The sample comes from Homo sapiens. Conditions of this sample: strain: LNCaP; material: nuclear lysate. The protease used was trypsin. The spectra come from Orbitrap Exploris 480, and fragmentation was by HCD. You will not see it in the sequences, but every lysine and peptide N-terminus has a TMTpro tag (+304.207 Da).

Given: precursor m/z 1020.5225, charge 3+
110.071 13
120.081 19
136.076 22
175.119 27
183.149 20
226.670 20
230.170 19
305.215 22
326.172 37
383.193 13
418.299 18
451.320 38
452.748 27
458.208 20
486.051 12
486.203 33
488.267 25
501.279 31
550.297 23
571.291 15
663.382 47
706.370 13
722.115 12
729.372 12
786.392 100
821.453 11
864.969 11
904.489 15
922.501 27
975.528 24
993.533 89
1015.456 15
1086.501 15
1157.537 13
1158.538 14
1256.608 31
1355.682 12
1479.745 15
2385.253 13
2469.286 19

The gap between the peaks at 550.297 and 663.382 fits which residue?
Between the peaks lies a gap of 113.085, matching leucine or isoleucine (L/I), for which the residue mass is 113.084.

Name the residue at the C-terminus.
Arginine [R].

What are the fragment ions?
* 786.39 = y7
* 993.53 = b7
* 663.38 = b3
* 326.17 = internal-PLD
* 486.20 = internal-PLDGC
* 501.28 = y4
* 1256.61 = y12
* 922.50 = b6
* 175.12 = y1
* 975.53 = b7-H2O
* 550.30 = b2
* 305.22 = intact tag
* 458.21 = internal-MPQT
* 904.49 = b6-H2O
* 1086.50 = y10
* 1015.46 = y9
* 1158.54 = y11+i
* 1157.54 = y11
* 383.19 = internal-PLDG
* 729.37 = y6
* 1355.68 = y13
* 821.45 = b5

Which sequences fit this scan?
NMITGTAPLDGCILVVAANDGPMPQTR 0.99